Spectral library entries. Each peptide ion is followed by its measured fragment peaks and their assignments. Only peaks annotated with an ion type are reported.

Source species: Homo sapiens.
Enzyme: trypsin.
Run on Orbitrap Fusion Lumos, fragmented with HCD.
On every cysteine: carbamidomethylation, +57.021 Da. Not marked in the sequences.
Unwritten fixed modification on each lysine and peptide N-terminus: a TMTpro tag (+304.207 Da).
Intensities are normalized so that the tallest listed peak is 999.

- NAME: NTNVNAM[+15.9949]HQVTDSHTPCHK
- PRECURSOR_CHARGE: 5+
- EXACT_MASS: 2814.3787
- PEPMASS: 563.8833
       质荷比       相对强度         归属
   110.072        368 immonium H
   216.098         66 internal-TN
   225.098         85 internal-SH
   258.091         74 internal-PC
   266.125         69 internal-HQ
   294.694        176      y2^2+
   305.215        229    tag ion
   326.146         58 internal-SHT
   374.709        143      y3^2+
   390.873        127      y7^3+
   391.263         53         a1
   419.259        711         b1
   423.236        641      y4^2+
   451.321        396         y1
   473.760        257      y5^2+
   492.312         80         a2
   502.296        166     b2-H2O
   520.307        614         b2
   576.800         69  y7-H2O^2+
   584.293        143     y12^3+
   585.806        196      y7^2+
   588.381        283         y2
   606.355         83         a3
   616.339         57     b3-H2O
   617.324         56     b3-NH3
   633.308         74     y13^3+
   634.350        999         b3
   643.319         91      y8^2+
   656.984         74     y14^3+
   657.318        103  b9-NH3^2+
   684.838         97  y9-H2O^2+
   693.843        212      y9^2+
   694.999        159     y15^3+
   733.418        118         b4
   734.372         75 y10-H2O^2+
   743.377        212     y10^2+
   748.412         78         y3
   798.401         72 y11-H2O^2+
   798.897        129 y11-NH3^2+
   807.407        133     y11^2+
   845.464        649         y4
   875.936        102     y12^2+
   946.512         63         y5
Probability: 0.99

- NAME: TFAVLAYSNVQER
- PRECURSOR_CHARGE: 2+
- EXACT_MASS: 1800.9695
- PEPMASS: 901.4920
       质荷比       相对强度         归属
   136.076        117 immonium Y
   175.119        415         y1
   305.214        362    tag ion
   378.267        111         a1
   406.262        576         b1
   415.194        148     y3-NH3
   531.288        110         y4
   535.320        125     b2-H2O
   553.331        417         b2
   596.373        170         a3
   624.368        648         b3
   628.306        153     y5-NH3
   645.330        130         y5
   723.437        797         b4
   732.364        182         y6
   836.520        490         b5
   892.487        206 prec-H2O^2+
   895.426        360         y7
   907.557        581         b6
   966.463        703         y8
  1070.619        159         b7
  1079.547        999         y9
  1157.648        109         b8
  1178.614        547        y10
  1249.654        724        y11
  1271.691        121         b9
  1396.721        784        y12
Probability: 0.99